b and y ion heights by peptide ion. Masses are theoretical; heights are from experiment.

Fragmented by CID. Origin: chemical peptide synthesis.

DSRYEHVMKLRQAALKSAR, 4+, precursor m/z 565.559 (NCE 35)
167.098=1 y3++,
175.119=2 y1+,
180.087=1 b3++,
192.127=1 y5+++,
203.066=1 b2+,
215.806=1 y6+++,
231.145=1 y4++,
246.156=1 y2+,
263.449=1 b6+++,
282.171=1 y8+++,
287.687=1 y5++,
323.206=2 y6++,
326.140=1 b5++,
333.188=3 y3+,
334.205=1 y9+++,
340.152=1 b8+++,
359.167=1 b3+,
382.850=1 b9+++,
394.670=16 b6++,
414.598=1 y11+++,
422.754=1 y8++,
444.204=8 b7++,
458.278=4 y12+++,
461.283=4 y4+,
472.579=3 b11+++,
491.301=10 y13+++,
500.804=3 y9++,
509.724=3 b8++,
536.987=100 y14+++,
538.944=4 b13+++,
557.346=13 y10++,
573.772=1 b9++,
574.367=3 y5+,
600.318=3 b15+++,
621.394=16 y11++,
630.314=2 b10++,
634.356=7 y16+++,
643.016=3 b16+++,
645.404=3 y6+,
651.273=5 b5+,
672.027=6 b17+++,
686.390=2 y17+++,
686.914=43 y12++,
695.706=4 b18+++,
708.364=2 b11++,
715.401=1 y18+++,
716.441=2 y7+,
736.448=11 y13++,
772.394=1 b12++,
788.332=15 b6+,
804.978=1 y14++,
843.431=2 b14++,
844.500=2 y8+,
869.499=1 y15++,
887.401=1 b7+,
899.973=2 b15++,
964.020=1 b16++,
1000.601=1 y9+,
1007.536=1 b17++,
1018.441=1 b8+,
1029.081=1 y17++,
1043.055=1 b18++,
1072.597=1 y18++,
1113.685=1 y10+,
1146.536=1 b9+,
1241.780=1 y11+,
1259.620=1 b10+

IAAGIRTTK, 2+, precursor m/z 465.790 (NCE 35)
147.113=3 y1+,
185.128=32 b2+,
248.160=2 y2+,
253.158=1 y4++,
256.166=6 b3+,
291.690=1 b6++,
313.187=5 b4+,
338.211=3 y6++,
342.214=1 b7++,
349.208=3 y3+,
373.730=100 y7++,
392.737=2 b8++,
409.248=77 y8++,
426.271=5 b5+,
505.309=15 y4+,
582.372=5 b6+,
618.393=10 y5+,
675.415=29 y6+,
683.420=3 b7+,
746.452=84 y7+,
784.468=15 b8+,
817.489=18 y8+

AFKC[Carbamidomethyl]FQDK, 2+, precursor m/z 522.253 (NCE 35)
147.113=1 y1+,
219.113=7 b2+,
262.140=15 y2+,
269.137=1 y4++,
347.208=4 b3+,
390.198=6 y3+,
391.686=1 b6++,
413.200=100 y6++,
449.200=5 b7++,
486.734=42 y7++,
507.238=17 b4+,
537.267=19 y4+,
654.307=8 b5+,
697.297=94 y5+,
782.365=15 b6+,
825.392=50 y6+,
897.392=30 b7+,
972.461=1 y7+

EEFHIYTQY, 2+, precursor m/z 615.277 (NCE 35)
182.081=26 y1+,
259.092=3 b2+,
310.140=23 y2+,
328.656=1 b5++,
406.161=1 b3+,
410.187=2 b6++,
411.187=45 y3+,
412.701=1 y6++,
460.711=11 b7++,
486.235=2 y7++,
524.740=100 b8++,
543.220=7 b4+,
574.251=18 y4+,
656.304=20 b5+,
687.335=7 y5+,
819.367=60 b6+,
824.394=2 y6+,
920.415=44 b7+,
971.462=5 y7+,
1048.473=85 b8+

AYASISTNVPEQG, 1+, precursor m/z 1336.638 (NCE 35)
393.177=1 b4+,
430.193=8 y4+,
506.261=1 b5+,
529.262=4 y5+,
593.293=1 b6+,
643.305=2 y6+,
694.341=1 b7+,
744.352=4 y7+,
808.384=4 b8+,
831.384=8 y8+,
907.452=100 b9+,
944.468=2 y9+,
1004.505=1 b10+,
1031.500=2 y10+,
1102.537=3 y11+,
1133.547=3 b11+,
1261.606=18 b12+,
1265.601=1 y12+

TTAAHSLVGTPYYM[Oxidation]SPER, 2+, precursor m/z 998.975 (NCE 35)
304.162=2 y2+,
345.177=1 b4+,
401.214=4 y3+,
470.248=2 b10++,
482.236=11 b5+,
488.246=7 y4+,
569.268=15 b6+,
600.306=4 b12++,
635.282=4 y5+,
658.303=2 y11++,
681.838=3 b13++,
682.352=27 b7+,
714.845=3 y12++,
755.356=6 b14++,
758.361=10 y13++,
781.420=46 b8+,
798.345=11 y6+,
826.891=38 y14++,
838.442=13 b9+,
862.409=1 y15++,
897.928=8 y16++,
911.919=10 b17++,
939.489=35 b10+,
948.451=7 y17++,
961.408=9 y7+,
1036.542=1 b11+,
1058.461=85 y8+,
1159.509=17 y9+,
1199.605=11 b12+,
1216.530=100 y10+,
1315.599=52 y11+,
1362.669=2 b13+,
1428.683=15 y12+,
1509.704=3 b14+,
1515.715=27 y13+,
1596.736=3 b15+,
1652.774=7 y14+,
1693.789=1 b16+,
1822.832=3 b17+

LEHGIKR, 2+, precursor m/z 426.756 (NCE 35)
175.119=23 y1+,
219.111=8 b4++,
237.163=2 y4++,
243.134=3 b2+,
275.653=1 b5++,
303.214=2 y2+,
305.693=100 y5++,
370.214=8 y6++,
380.193=8 b3+,
416.298=2 y3+,
437.214=1 b4+,
473.319=21 y4+,
550.298=4 b5+,
610.378=16 y5+,
678.393=4 b6+,
739.421=1 y6+

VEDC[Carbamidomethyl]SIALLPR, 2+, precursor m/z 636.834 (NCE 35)
229.118=8 b2+,
272.172=64 y2+,
341.734=1 y6++,
344.145=5 b3+,
385.250=100 y7++,
385.256=100 y3+,
465.266=1 y8++,
498.340=32 y4+,
504.176=6 b4+,
522.779=6 y9++,
569.377=68 y5+,
587.300=5 y10++,
591.208=5 b5+,
682.461=15 y6+,
704.292=20 b6+,
769.493=18 y7+,
775.329=13 b7+,
888.413=47 b8+,
929.524=10 y8+,
1001.497=41 b9+,
1044.551=39 y9+,
1098.550=1 b10+,
1173.593=1 y10+

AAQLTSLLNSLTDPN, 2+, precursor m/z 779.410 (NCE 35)
230.114=31 y2+,
271.140=3 b3+,
345.140=27 y3+,
384.224=7 b4+,
446.188=17 y4+,
485.272=15 b5+,
559.272=21 y5+,
572.304=8 b6+,
646.304=41 y6+,
685.388=34 b7+,
760.347=100 y7+,
798.472=55 b8+,
873.431=66 y8+,
912.515=34 b9+,
986.515=24 y9+,
999.547=24 b10+,
1073.547=37 y10+,
1112.631=21 b11+,
1174.595=20 y11+,
1213.679=45 b12+,
1287.679=5 y12+,
1328.706=96 b13+,
1425.758=1 b14+

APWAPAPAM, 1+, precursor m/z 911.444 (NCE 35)
318.148=46 y3+,
355.176=15 b3+,
389.185=4 y4+,
426.214=19 b4+,
486.238=100 y5+,
523.266=11 b5+,
557.275=28 y6+,
594.303=85 b6+,
691.356=3 b7+,
743.354=11 y7+,
762.393=31 b8+,
840.407=4 y8+

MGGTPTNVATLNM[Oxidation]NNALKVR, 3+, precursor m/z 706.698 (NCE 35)
246.091=1 b3+,
258.187=1 y4++,
274.187=1 y2+,
347.138=5 b4+,
350.727=1 y6++,
402.282=1 y3+,
444.191=1 b5+,
481.266=1 y8++,
515.366=1 y4+,
538.287=1 y9++,
545.239=1 b6+,
586.404=1 y5+,
594.830=1 y10++,
645.353=1 y11++,
659.282=1 b7+,
680.872=8 y12++,
700.446=1 y6+,
730.406=2 y13++,
758.350=1 b8+,
787.428=2 y14++,
814.489=1 y7+,
829.387=1 b9+,
837.951=4 y15++,
886.478=100 y16++,
922.953=1 b18++,
930.435=1 b10+,
937.002=4 y17++,
961.525=1 y8+,
965.512=13 y18++,
972.487=1 b19++,
994.023=28 y19++,
1043.519=1 b11+,
1075.568=1 y9+,
1157.562=1 b12+,
1188.652=1 y10+,
1289.699=1 y11+,
1304.597=1 b13+,
1360.737=1 y12+

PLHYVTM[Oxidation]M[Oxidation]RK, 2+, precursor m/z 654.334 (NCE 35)
211.144=1 b2+,
303.214=1 y2+,
305.671=1 b5++,
348.203=22 b3+,
356.195=1 b6++,
399.204=1 y6++,
450.249=3 y3+,
511.266=13 b4+,
549.265=100 y8++,
597.285=9 y4+,
605.807=21 y9++,
610.335=22 b5+,
698.332=26 y5+,
711.382=3 b6+,
797.401=28 y6+,
858.418=4 b7+,
960.464=35 y7+,
1005.453=1 b8+,
1097.523=7 y8+,
1161.554=1 b9+